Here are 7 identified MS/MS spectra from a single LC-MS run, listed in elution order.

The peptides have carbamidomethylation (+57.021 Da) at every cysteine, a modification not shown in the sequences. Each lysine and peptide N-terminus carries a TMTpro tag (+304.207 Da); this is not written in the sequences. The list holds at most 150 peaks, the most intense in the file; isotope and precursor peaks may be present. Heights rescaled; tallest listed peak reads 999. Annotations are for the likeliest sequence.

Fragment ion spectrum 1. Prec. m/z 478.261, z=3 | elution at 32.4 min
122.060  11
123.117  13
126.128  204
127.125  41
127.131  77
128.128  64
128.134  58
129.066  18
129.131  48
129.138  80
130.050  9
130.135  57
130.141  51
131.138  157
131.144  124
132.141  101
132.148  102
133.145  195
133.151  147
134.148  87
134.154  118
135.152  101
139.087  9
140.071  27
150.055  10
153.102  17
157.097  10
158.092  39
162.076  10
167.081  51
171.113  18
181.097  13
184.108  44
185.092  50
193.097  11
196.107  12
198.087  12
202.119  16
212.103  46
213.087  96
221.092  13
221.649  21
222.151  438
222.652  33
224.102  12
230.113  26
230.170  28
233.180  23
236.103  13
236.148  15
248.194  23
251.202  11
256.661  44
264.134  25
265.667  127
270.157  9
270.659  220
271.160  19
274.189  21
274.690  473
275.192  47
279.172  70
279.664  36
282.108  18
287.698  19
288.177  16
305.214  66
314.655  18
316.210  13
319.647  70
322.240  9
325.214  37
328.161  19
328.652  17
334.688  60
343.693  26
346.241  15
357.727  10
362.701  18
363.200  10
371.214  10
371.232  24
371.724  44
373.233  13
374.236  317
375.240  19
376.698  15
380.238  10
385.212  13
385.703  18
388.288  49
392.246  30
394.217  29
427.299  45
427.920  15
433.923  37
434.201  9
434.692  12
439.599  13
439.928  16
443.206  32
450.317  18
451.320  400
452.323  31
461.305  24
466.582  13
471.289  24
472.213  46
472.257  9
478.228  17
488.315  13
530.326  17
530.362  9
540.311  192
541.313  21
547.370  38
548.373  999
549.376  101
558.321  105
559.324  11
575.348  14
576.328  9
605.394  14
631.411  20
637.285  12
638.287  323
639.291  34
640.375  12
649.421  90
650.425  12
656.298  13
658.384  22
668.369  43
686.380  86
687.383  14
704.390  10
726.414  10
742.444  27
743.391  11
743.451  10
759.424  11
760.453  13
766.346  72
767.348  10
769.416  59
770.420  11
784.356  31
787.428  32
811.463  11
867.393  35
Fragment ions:
451.320: y1 +K
548.373: y2 +P
274.690: y2²⁺
649.421: y3 +T
325.214: y3²⁺
472.213: b1 +S[+79.9663]
656.298: b3 +PS
784.356: b4 +Q
530.362: y2-H2O
631.411: y3-H2O
316.210: y3-H2O²⁺
760.453: y4-NH3
380.238: y4-H2O²⁺
471.289: b2-H3PO4
558.321: b3-H3PO4
638.287: b3-H2O
686.380: b4-H3PO4
766.346: b4-H2O
787.428: b5-H3PO4
867.393: b5-H2O
472.257: precursor-H2O³⁺
157.097: PS-CO internal
167.081: PS-H2O internal
185.092: PS internal
202.119: QT-CO internal
212.103: QT-H2O internal
230.113: QT internal
305.214: tag ion
126.128: reporter ion
127.125: reporter ion
127.131: reporter ion
128.128: reporter ion
128.134: reporter ion
129.131: reporter ion
129.138: reporter ion
130.135: reporter ion
130.141: reporter ion
131.138: reporter ion
131.144: reporter ion
132.141: reporter ion
132.148: reporter ion
133.145: reporter ion
133.151: reporter ion
134.148: reporter ion
134.154: reporter ion
135.152: reporter ion
275.192: y2²⁺ isotope
452.323: y1 isotope
549.376: y2 isotope
559.324: b3-H3PO4 isotope
639.291: b3-H2O isotope
650.425: y3 isotope
687.383: b4-H3PO4 isotope
767.348: b4-H2O isotope
Leading candidate: S[+79.9663]PSQTPK - firm
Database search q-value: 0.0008 | Protein match: Histamine H1 receptor (HRH1, P35367) | Protein positions: 275-281 | Taxon: Homo sapiens

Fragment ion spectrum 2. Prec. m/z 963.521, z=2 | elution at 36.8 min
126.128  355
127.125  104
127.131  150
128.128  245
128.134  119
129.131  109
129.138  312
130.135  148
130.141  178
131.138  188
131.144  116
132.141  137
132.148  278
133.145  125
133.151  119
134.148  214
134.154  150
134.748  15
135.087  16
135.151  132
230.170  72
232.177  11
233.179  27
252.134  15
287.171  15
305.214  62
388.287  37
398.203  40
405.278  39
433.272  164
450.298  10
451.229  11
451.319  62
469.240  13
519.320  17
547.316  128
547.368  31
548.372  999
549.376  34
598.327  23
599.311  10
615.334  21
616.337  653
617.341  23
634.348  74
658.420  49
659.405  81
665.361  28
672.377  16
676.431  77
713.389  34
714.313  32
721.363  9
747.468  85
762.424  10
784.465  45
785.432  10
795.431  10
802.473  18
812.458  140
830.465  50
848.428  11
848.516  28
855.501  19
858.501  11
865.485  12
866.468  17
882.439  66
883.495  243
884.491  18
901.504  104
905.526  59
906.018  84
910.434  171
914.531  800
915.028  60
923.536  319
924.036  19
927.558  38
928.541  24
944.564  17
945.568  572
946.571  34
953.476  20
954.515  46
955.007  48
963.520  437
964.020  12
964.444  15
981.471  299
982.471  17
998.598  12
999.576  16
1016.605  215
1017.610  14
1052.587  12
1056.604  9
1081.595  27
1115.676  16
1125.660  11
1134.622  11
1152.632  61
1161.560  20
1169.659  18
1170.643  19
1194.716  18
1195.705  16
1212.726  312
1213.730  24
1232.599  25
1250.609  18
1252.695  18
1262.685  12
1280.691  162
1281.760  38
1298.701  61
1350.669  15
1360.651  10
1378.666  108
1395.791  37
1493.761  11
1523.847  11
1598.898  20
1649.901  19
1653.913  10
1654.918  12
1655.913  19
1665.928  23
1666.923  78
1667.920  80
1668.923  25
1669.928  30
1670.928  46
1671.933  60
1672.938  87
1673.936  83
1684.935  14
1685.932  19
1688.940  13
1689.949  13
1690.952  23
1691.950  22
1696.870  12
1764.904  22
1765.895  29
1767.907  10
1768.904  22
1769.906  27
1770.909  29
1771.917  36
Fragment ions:
451.319: y1 +K
548.372: y2 +P
676.431: y3 +Q
747.468: y4 +A
848.516: y5 +T
945.568: y6 +P
1016.605: y7 +A
1115.676: y8 +V
1212.726: y9 +P
1493.761: y11 +NS[+79.9663]
433.272: b1 +Q
547.316: b2 +N
714.313: b3 +S[+79.9663]
910.434: b5 +PV
981.471: b6 +A
1250.609: b9 +PTA
1378.666: b10 +Q
658.420: y3-H2O
659.405: y3-NH3
927.558: y6-H2O
928.541: y6-NH3
998.598: y7-H2O
999.576: y7-NH3
1194.716: y9-H2O
1395.791: y11-H3PO4
616.337: b3-H3PO4
713.389: b4-H3PO4
812.458: b5-H3PO4
883.495: b6-H3PO4
1081.595: b8-H3PO4
1161.560: b8-H2O
1152.632: b9-H3PO4
1232.599: b9-H2O
1280.691: b10-H3PO4
1360.651: b10-H2O
405.278: a1
519.320: a2
882.439: a5
953.476: a6
1350.669: a10
914.531: precursor-H3PO4²⁺
954.515: precursor-H2O²⁺
963.520: precursor²⁺
398.203: PTAQ internal
305.214: tag ion
126.128: reporter ion
127.125: reporter ion
127.131: reporter ion
128.128: reporter ion
128.134: reporter ion
129.131: reporter ion
129.138: reporter ion
130.135: reporter ion
130.141: reporter ion
131.138: reporter ion
131.144: reporter ion
132.141: reporter ion
132.148: reporter ion
133.145: reporter ion
133.151: reporter ion
134.148: reporter ion
134.154: reporter ion
135.151: reporter ion
549.376: y2 isotope
617.341: b3-H3PO4 isotope
884.491: b6-H3PO4 isotope
915.028: precursor-H3PO4²⁺ isotope
946.571: y6 isotope
964.020: precursor²⁺ isotope
982.471: b6 isotope
1017.610: y7 isotope
1213.730: y9 isotope
Leading candidate: QNS[+79.9663]PVAPTAQPK - firm
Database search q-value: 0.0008 | Protein match: Coiled-coil and C2 domain-containing protein 1A (CC2D1A, Q6P1N0) | Protein positions: 453-464 | Taxon: Homo sapiens

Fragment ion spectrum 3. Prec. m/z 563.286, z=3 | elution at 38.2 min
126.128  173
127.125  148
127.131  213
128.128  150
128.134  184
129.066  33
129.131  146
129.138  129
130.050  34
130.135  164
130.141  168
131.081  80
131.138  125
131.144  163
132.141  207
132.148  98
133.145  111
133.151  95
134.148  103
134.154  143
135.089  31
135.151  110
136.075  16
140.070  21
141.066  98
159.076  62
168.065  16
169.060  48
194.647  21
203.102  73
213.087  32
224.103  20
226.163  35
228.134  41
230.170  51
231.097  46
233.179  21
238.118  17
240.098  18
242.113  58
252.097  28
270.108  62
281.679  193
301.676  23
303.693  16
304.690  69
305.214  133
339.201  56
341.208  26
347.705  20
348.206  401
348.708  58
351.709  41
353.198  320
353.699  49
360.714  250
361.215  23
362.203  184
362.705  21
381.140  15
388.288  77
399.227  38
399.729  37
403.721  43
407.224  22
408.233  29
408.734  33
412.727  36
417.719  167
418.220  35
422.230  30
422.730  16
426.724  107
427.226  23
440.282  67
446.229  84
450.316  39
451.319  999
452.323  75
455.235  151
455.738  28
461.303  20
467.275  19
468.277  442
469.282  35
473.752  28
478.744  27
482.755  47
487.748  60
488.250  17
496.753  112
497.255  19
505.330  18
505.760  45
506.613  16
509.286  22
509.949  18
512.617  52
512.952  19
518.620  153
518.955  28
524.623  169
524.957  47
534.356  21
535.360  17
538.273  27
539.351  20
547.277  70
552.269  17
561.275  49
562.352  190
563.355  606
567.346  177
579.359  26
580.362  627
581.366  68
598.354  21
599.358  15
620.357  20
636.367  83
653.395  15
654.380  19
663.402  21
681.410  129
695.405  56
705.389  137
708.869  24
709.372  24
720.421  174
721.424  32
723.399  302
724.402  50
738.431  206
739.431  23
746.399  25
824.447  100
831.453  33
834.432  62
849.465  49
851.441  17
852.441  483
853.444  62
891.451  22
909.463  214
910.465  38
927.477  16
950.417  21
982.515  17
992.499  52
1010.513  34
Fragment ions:
451.319: y1 +K
226.163: y1²⁺
580.362: y2 +E
681.410: y3 +T
341.208: y3²⁺
738.431: y4 +G
468.277: b1 +Y
567.346: b2 +V
654.380: b3 +S
950.417: b5 +S[+79.9663]E
562.352: y2-H2O
281.679: y2-H2O²⁺
663.402: y3-H2O
720.421: y4-H2O
360.714: y4-H2O²⁺
849.465: y5-H2O
636.367: b3-H2O
723.399: b4-H3PO4
852.441: b5-H3PO4
909.463: b6-H3PO4
1010.513: b7-H3PO4
440.282: a1
539.351: a2
131.081: GT-CO internal
141.066: GT-H2O internal
159.076: GT internal
203.102: TE-CO internal
213.087: TE-H2O internal
231.097: TE internal
136.075: Y immonium
305.214: tag ion
126.128: reporter ion
127.125: reporter ion
127.131: reporter ion
128.128: reporter ion
128.134: reporter ion
129.131: reporter ion
129.138: reporter ion
130.135: reporter ion
130.141: reporter ion
131.138: reporter ion
131.144: reporter ion
132.141: reporter ion
132.148: reporter ion
133.145: reporter ion
133.151: reporter ion
134.148: reporter ion
134.154: reporter ion
135.151: reporter ion
361.215: y4-H2O²⁺ isotope
452.323: y1 isotope
469.282: b1 isotope
581.366: y2 isotope
721.424: y4-H2O isotope
724.402: b4-H3PO4 isotope
739.431: y4 isotope
853.444: b5-H3PO4 isotope
910.465: b6-H3PO4 isotope
Leading candidate: YVSS[+79.9663]EGTEK - good; or YVS[+79.9663]SEGTEK - speculative
The site of the modification is ambiguous.
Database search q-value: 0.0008 | Protein match: Ankyrin-2 (ANK2, Q01484) | Protein positions: 3907-3915 | Taxon: Homo sapiens

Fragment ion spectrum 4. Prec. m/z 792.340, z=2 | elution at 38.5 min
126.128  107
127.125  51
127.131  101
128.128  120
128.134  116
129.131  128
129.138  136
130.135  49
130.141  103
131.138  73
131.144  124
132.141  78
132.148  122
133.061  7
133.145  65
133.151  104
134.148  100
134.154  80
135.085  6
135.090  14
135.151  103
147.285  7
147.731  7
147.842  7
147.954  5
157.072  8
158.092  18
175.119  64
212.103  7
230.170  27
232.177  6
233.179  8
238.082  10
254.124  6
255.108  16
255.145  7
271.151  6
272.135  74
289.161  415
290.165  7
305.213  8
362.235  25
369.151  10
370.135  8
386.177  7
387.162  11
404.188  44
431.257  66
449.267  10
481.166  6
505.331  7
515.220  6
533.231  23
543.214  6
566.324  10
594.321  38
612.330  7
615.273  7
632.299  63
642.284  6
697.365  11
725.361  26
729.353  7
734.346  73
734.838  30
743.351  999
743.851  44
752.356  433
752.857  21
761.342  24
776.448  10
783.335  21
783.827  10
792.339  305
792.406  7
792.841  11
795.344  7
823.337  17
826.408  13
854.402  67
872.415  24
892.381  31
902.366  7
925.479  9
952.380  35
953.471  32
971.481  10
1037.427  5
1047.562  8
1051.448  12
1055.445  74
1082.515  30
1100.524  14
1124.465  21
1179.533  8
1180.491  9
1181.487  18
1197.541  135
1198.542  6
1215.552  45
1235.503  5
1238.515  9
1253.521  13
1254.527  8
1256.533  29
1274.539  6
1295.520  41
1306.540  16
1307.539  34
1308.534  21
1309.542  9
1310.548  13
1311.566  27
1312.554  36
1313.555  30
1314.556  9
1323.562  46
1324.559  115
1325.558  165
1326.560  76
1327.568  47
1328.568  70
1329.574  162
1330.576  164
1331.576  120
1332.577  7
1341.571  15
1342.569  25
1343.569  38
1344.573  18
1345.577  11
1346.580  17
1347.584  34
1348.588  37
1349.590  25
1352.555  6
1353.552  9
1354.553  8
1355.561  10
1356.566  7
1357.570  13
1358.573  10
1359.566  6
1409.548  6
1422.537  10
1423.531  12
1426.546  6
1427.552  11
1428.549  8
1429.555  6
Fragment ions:
175.119: y1 +R
289.161: y2 +N
404.188: y3 +D
533.231: y4 +E
632.299: y5 +V
761.342: y6 +E
892.381: y7 +M
1055.445: y8 +Y
362.235: b1 +G
823.337: b4 +S[+79.9663]YM
952.380: b5 +E
1051.448: b6 +V
1180.491: b7 +E
1295.520: b8 +D
1409.548: b9 +N
158.092: y1-NH3
271.151: y2-H2O
272.135: y2-NH3
386.177: y3-H2O
387.162: y3-NH3
515.220: y4-H2O
615.273: y5-NH3
1037.427: y8-H2O
1124.465: y9-H3PO4
431.257: b2-H3PO4
594.321: b3-H3PO4
725.361: b4-H3PO4
854.402: b5-H3PO4
953.471: b6-H3PO4
1082.515: b7-H3PO4
1197.541: b8-H3PO4
795.344: a4
743.351: precursor-H3PO4²⁺
783.335: precursor-H2O²⁺
792.339: precursor²⁺
305.213: tag ion
126.128: reporter ion
127.125: reporter ion
127.131: reporter ion
128.128: reporter ion
128.134: reporter ion
129.131: reporter ion
129.138: reporter ion
130.135: reporter ion
130.141: reporter ion
131.138: reporter ion
131.144: reporter ion
132.141: reporter ion
132.148: reporter ion
133.145: reporter ion
133.151: reporter ion
134.148: reporter ion
134.154: reporter ion
135.151: reporter ion
290.165: y2 isotope
743.851: precursor-H3PO4²⁺ isotope
792.841: precursor²⁺ isotope
1198.542: b8-H3PO4 isotope
Leading candidate: GS[+79.9663]YMEVEDNR - firm
Protein match: Aquaporin-4 (AQP4, P55087) | Protein positions: 275-284 | Taxon: Homo sapiens

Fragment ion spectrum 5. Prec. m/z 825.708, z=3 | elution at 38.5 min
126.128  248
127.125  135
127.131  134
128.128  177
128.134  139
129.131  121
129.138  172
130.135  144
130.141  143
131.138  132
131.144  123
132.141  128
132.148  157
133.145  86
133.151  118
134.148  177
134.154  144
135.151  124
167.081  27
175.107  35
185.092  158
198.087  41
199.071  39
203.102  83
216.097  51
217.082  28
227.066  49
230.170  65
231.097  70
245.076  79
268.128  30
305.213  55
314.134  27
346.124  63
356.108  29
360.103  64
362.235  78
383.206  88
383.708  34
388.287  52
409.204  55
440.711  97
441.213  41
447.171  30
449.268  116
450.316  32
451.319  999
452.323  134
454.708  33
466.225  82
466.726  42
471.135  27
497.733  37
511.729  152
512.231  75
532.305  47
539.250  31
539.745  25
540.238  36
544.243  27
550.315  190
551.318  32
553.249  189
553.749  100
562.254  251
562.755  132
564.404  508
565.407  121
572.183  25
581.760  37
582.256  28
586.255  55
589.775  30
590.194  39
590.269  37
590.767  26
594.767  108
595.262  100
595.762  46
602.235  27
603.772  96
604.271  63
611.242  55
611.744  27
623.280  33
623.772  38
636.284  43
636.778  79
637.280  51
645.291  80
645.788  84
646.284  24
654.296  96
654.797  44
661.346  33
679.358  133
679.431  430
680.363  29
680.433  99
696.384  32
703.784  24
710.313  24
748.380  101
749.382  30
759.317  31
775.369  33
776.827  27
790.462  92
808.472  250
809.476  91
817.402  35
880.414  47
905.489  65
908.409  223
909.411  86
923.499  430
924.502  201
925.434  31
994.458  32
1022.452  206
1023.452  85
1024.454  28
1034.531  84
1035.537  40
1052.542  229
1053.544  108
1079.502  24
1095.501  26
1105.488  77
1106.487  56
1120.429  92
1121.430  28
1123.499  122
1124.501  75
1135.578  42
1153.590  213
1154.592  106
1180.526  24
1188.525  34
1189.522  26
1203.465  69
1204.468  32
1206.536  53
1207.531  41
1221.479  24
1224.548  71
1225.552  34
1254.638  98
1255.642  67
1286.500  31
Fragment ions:
451.319: y1 +K
564.404: y2 +L
679.431: y3 +D
808.472: y4 +E
923.499: y5 +D
1052.542: y6 +E
1153.590: y7 +T
1254.638: y8 +T
362.235: b1 +G
449.268: b2 +S
550.315: b3 +T
679.358: b4 +E
1120.429: b7 +S[+79.9663]CN
1221.479: b8 +T
790.462: y4-H2O
905.489: y5-H2O
1034.531: y6-H2O
1135.578: y7-H2O
532.305: b3-H2O
661.346: b4-H2O
748.380: b5-H3PO4
908.409: b6-H3PO4
1022.452: b7-H3PO4
1123.499: b8-H3PO4
1203.465: b8-H2O
1224.548: b9-H3PO4
175.107: TT-CO internal
185.092: TT-H2O internal
198.087: NT-H2O internal
203.102: TT internal
216.097: NT internal
217.082: ED-CO internal
227.066: ED-H2O internal
231.097: TE internal
245.076: ED internal
346.124: TED internal
360.103: DED internal
447.171: TTED internal
305.213: tag ion
126.128: reporter ion
127.125: reporter ion
127.131: reporter ion
128.128: reporter ion
128.134: reporter ion
129.131: reporter ion
129.138: reporter ion
130.135: reporter ion
130.141: reporter ion
131.138: reporter ion
131.144: reporter ion
132.141: reporter ion
132.148: reporter ion
133.145: reporter ion
133.151: reporter ion
134.148: reporter ion
134.154: reporter ion
135.151: reporter ion
452.323: y1 isotope
551.318: b3 isotope
565.407: y2 isotope
680.363: b4 isotope
680.433: y3 isotope
749.382: b5-H3PO4 isotope
809.476: y4 isotope
909.411: b6-H3PO4 isotope
924.502: y5 isotope
1023.452: b7-H3PO4 isotope
1024.454: b7-H3PO4 2nd isotope
1035.537: y6-H2O isotope
1053.544: y6 isotope
1121.430: b7 isotope
1124.501: b8-H3PO4 isotope
1154.592: y7 isotope
1204.468: b8-H2O isotope
1225.552: b9-H3PO4 isotope
1255.642: y8 isotope
Leading candidate: GSTES[+79.9663]CNTTTEDEDLK - firm
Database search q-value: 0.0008 | Protein match: Calcium/calmodulin-dependent protein kinase type II subunit gamma (CAMK2G, Q13555) | Protein positions: 380-395 | Taxon: Homo sapiens

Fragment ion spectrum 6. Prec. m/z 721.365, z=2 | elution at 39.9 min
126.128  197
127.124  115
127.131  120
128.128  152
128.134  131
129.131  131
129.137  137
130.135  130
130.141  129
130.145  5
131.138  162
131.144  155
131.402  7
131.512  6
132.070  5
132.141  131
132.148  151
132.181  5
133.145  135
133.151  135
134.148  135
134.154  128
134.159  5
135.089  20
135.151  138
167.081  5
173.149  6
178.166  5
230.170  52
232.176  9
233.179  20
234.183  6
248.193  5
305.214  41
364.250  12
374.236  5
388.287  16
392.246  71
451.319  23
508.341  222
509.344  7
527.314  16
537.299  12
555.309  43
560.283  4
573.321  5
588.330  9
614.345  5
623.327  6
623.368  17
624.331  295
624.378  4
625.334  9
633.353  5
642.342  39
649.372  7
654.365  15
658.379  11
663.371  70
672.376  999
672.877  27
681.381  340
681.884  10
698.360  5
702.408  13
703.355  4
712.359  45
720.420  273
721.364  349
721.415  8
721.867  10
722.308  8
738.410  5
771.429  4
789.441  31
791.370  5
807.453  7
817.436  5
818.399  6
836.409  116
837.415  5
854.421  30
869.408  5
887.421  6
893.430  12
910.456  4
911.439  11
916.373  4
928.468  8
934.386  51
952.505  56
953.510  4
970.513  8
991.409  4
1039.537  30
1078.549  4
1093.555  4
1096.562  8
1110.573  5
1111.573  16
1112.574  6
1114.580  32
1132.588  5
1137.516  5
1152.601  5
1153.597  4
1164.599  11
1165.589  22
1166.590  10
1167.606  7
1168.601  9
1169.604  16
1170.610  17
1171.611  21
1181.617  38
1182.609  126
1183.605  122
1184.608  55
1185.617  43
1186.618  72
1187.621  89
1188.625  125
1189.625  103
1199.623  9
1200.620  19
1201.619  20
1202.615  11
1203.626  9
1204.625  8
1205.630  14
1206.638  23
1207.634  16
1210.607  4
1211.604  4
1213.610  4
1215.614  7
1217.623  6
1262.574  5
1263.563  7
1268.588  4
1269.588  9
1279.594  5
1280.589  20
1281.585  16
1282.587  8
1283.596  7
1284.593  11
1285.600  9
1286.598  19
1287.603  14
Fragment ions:
451.319: y1 +K
508.341: y2 +G
623.368: y3 +D
887.421: y5 +S[+79.9663]P
392.246: b1 +S
555.309: b2 +Y
934.386: b5 +S[+79.9663]PD
991.409: b6 +G
702.408: y4-H2O
789.441: y5-H3PO4
869.408: y5-H2O
952.505: y6-H3PO4
537.299: b2-H2O
624.331: b3-H3PO4
836.409: b5-H3PO4
916.373: b5-H2O
893.430: b6-H3PO4
364.250: a1
527.314: a2
672.376: precursor-H3PO4²⁺
712.359: precursor-H2O²⁺
721.364: precursor²⁺
305.214: tag ion
126.128: reporter ion
127.124: reporter ion
127.131: reporter ion
128.128: reporter ion
128.134: reporter ion
129.131: reporter ion
129.137: reporter ion
130.135: reporter ion
130.141: reporter ion
130.145: reporter ion
131.138: reporter ion
131.144: reporter ion
132.141: reporter ion
132.148: reporter ion
133.145: reporter ion
133.151: reporter ion
134.148: reporter ion
134.154: reporter ion
134.159: reporter ion
135.151: reporter ion
509.344: y2 isotope
625.334: b3-H3PO4 isotope
672.877: precursor-H3PO4²⁺ isotope
721.867: precursor²⁺ isotope
837.415: b5-H3PO4 isotope
953.510: y6-H3PO4 isotope
Leading candidate: SYS[+79.9663]PDGK - firm
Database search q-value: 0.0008 | Protein match: Matrin-3 (MATR3, P43243) | Protein positions: 596-602 | Taxon: Homo sapiens

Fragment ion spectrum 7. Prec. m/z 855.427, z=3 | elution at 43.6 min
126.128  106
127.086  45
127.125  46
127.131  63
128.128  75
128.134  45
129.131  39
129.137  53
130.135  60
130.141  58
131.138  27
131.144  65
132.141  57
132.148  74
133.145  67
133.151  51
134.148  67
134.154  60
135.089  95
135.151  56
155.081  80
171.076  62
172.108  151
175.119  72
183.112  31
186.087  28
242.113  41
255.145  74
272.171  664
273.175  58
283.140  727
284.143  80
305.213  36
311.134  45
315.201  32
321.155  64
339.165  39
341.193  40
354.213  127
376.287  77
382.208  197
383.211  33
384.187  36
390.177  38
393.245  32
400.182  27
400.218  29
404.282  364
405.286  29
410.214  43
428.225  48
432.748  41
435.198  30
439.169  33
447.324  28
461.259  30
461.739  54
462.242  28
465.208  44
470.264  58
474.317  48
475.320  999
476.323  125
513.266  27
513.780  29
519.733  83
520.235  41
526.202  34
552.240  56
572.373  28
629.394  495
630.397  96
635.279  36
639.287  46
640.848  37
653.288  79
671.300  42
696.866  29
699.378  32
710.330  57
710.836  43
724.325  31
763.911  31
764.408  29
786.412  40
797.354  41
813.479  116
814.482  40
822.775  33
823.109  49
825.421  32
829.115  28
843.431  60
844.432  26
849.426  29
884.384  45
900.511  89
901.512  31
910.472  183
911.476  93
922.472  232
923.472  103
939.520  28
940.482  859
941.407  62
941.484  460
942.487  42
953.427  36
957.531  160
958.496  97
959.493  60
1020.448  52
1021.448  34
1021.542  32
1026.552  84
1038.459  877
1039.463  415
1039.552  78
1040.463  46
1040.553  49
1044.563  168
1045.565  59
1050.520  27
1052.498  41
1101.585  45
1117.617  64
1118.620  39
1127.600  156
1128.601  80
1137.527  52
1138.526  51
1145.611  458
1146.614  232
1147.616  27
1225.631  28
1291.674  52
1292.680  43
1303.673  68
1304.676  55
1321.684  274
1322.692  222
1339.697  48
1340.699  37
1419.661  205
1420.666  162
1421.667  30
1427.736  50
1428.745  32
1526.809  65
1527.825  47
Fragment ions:
175.119: y1 +R
272.171: y2 +P
439.169: y3 +S[+79.9663]
526.202: y4 +S
639.287: y5 +L
797.354: y7 +SA
884.384: y8 +S
941.407: y9 +G
1038.459: y10 +P
519.733: y10²⁺
1137.527: y11 +V
1419.661: y14 +PGQ
404.282: b1 +V
475.320: b2 +A
572.373: b3 +P
629.394: b4 +G
813.479: b6 +PS
900.511: b7 +S
957.531: b8 +G
1044.563: b9 +S
1145.611: b10 +T
1427.736: b13 +PGQ
1526.809: b14 +V
255.145: y2-NH3
341.193: y3-H3PO4
428.225: y4-H3PO4
699.378: y7-H3PO4
390.177: y7-H2O²⁺
786.412: y8-H3PO4
843.431: y9-H3PO4
940.482: y10-H3PO4
1020.448: y10-H2O
1039.552: y11-H3PO4
653.288: y13-NH3²⁺
1321.684: y14-H3PO4
939.520: b8-H2O
1026.552: b9-H2O
1127.600: b10-H2O
376.287: a1
447.324: a2
1117.617: a10
822.775: precursor-H3PO4³⁺
849.426: precursor-H2O³⁺
127.086: PG-CO internal
155.081: PG internal
186.087: GQ internal
242.113: GPS internal
283.140: PGQ internal
339.165: PGPS internal
382.208: PGQV internal
384.187: TPGQ internal
400.182: PGSSA internal
513.266: PGSSAL internal
305.213: tag ion
126.128: reporter ion
127.125: reporter ion
127.131: reporter ion
128.128: reporter ion
128.134: reporter ion
129.131: reporter ion
129.137: reporter ion
130.135: reporter ion
130.141: reporter ion
131.138: reporter ion
131.144: reporter ion
132.141: reporter ion
132.148: reporter ion
133.145: reporter ion
133.151: reporter ion
134.148: reporter ion
134.154: reporter ion
135.151: reporter ion
273.175: y2 isotope
284.143: PGQ internal isotope
383.211: PGQV internal isotope
405.286: b1 isotope
476.323: b2 isotope
520.235: y10²⁺ isotope
630.397: b4 isotope
814.482: b6 isotope
823.109: precursor-H3PO4³⁺ isotope
844.432: y9-H3PO4 isotope
901.512: b7 isotope
941.484: y10-H3PO4 isotope
942.487: y10-H3PO4 2nd isotope
1021.448: y10-H2O isotope
1039.463: y10 isotope
1040.463: y10 2nd isotope
1040.553: y11-H3PO4 isotope
1045.565: b9 isotope
1118.620: a10 isotope
1128.601: b10-H2O isotope
1138.526: y11 isotope
1146.614: b10 isotope
1147.616: b10 2nd isotope
1322.692: y14-H3PO4 isotope
1420.666: y14 isotope
1421.667: y14 2nd isotope
1428.745: b13 isotope
1527.825: b14 isotope
Leading candidate: VAPGPSSGSTPGQVPGSSALSS[+79.9663]PR - firm
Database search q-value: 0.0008 | Protein match: Neuron navigator 1 (NAV1, Q8NEY1) | Protein positions: 1361-1384 | Taxon: Homo sapiens

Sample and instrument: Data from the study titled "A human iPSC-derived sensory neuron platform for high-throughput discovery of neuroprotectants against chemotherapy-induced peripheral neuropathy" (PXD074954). The sample was prepared from Homo sapiens. Protein digestion was performed with trypsin. Spectra from Orbitrap Ascend, fragmentation method HCD.